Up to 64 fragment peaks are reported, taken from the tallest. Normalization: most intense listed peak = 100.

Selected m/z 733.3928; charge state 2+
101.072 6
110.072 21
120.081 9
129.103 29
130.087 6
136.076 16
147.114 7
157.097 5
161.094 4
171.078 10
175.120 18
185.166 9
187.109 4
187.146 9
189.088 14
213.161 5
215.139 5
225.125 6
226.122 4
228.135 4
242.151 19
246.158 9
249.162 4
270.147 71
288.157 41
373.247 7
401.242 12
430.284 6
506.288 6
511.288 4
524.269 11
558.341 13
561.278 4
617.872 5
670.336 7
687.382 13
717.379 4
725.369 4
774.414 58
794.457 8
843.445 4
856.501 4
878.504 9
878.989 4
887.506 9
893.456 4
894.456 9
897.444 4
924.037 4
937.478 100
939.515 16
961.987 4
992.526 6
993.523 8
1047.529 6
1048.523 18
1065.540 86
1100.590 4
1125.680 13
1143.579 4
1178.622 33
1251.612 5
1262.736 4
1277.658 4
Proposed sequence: TSVIQYSEQALAR
How sure: near certain, 99%
PTMs: none
Molecular formula: C63H104N18O22
Calculated monoisotopic mass: 1464.7573 Da
Bonds covered: 10 of 12
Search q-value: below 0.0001
Source protein: Histidinol dehydrogenase (hisD, A0A8S0X6C4)
Taxon: Acididesulfobacillus acetoxydans
Neutral mass: 1464.771 Da
Order not fixed by the main ion series: T1-S2, A10-L11
Labelled peaks: Q immonium = 101.072; Y immonium = 136.076; a2 = 161.094; b2-H2O = 171.078; y1 = 175.120; int(VI-CO) = 185.166; int(SV) = 187.109; b2 = 189.088; int(VI) = 213.161; int(IQ) = 242.151; y2 = 246.158; b3-H2O = 270.147; b3 = 288.157; a4 = 373.247; b4 = 401.242; y4 = 430.284; b5-H2O = 511.288; y9-H2O^2 = 524.269; y5 = 558.341; y6 = 687.382; y7 = 774.414; y8 = 937.478; y9-H2O = 1047.529; y9 = 1065.540; y10 = 1178.622

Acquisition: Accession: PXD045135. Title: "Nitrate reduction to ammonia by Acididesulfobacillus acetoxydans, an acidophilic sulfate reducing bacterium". Sample: Acididesulfobacillus acetoxydans. The sample: strain: DSM 29876; material: cells; medium: anoxic basal medium with glycerol and yeast extract; time: mid-exponential phase; treatment: nitrate as electron acceptor (20 mM nitrate). Protein digestion was performed with trypsin. The measurements used Orbitrap Exploris 480 as the mass spectrometer and HCD for fragmentation.